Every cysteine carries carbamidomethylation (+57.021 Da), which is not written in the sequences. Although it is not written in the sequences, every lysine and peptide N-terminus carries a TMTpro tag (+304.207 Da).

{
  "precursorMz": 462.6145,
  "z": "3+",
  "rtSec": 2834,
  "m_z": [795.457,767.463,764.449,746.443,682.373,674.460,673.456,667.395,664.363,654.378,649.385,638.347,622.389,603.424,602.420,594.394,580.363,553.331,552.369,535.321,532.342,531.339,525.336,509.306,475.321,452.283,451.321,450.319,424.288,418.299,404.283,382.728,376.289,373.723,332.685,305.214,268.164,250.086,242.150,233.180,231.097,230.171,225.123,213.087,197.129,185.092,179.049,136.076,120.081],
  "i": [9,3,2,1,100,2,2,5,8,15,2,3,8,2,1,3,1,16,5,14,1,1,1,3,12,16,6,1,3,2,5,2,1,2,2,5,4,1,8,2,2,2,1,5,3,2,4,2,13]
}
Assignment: VAFPDTK (almost certain, 99%)
Mods: only the fixed ones; Chemical formula: C52[13C]14H106N10[15N]4O17; Bonds covered: 6 of 6
Ions assigned: {"imm F": 120.081, "b2": 475.321, "b3": 622.389, "y1": 451.321, "y2": 552.369, "intact tag": 305.214, "y3": 667.395, "b1": 404.283, "a3": 594.394, "y3-18": 649.385, "y4": 764.449, "y4^2": 382.728, "y4-18^2": 373.723, "y4-18": 746.443, "a1": 376.289}

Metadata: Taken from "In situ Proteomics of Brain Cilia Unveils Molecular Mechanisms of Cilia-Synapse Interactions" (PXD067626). Material from Mus musculus was analysed. Sample conditions: extract: streptavidin-enriched biotinylated proteins; fraction: fraction 7. Digestion: trypsin. Fragmentation mode: HCD.